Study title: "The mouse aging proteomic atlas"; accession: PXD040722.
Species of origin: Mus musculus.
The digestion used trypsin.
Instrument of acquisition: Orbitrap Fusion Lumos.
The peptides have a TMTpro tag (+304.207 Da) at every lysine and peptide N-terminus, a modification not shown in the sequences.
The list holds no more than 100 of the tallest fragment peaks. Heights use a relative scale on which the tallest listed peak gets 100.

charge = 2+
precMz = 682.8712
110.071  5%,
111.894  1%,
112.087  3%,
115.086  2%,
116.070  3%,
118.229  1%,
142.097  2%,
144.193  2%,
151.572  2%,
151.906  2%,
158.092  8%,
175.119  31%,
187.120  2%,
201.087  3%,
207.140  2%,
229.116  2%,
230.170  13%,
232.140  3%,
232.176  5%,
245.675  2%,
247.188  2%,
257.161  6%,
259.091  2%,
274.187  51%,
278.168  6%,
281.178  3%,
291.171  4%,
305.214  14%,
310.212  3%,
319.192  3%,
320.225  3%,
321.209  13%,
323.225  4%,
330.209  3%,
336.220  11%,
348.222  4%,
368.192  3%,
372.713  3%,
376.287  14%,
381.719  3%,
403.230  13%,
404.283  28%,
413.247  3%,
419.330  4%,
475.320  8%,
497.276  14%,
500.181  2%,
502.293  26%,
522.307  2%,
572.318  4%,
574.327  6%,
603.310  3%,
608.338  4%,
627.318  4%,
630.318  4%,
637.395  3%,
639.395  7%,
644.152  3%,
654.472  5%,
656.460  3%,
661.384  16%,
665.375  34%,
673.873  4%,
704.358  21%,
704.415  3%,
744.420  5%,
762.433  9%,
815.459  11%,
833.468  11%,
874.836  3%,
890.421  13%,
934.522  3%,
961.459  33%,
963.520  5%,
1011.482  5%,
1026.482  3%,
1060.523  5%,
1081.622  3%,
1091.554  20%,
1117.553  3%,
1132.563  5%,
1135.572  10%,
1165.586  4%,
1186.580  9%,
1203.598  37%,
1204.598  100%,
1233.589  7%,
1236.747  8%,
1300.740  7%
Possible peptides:
#1 VAGETAEEVR, probability 99%
Chemical formula: C51[13C]7H98N14[15N]2O21
Mass error: +0.8 ppm
Explained intensity: 40%
Cleavages seen: 8 of 9
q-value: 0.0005
Protein: Hydroxyproline dehydrogenase (Prodh2, Q8VCZ9)
Residues: 85-94
Protein's organism: Mus musculus
Marked peaks:
- 112.09: imm R-NH3
- 158.09: y(1)-NH3
- 175.12: y(1)
- 257.16: y(2)-NH3
- 274.19: y(2)
- 305.21: whole tag
- 376.29: a(1)
- 403.23: y(3)
- 404.28: b(1)
- 475.32: b(2)
- 603.31: y(5)
- 661.38: b(4)
- 704.36: y(6)
- 744.42: b(5)-H2O
- 762.43: b(5)
- 815.46: b(6)-H2O
- 833.47: b(6)
- 890.42: y(8)
- 961.46: y(9)
- 1091.55: b(8)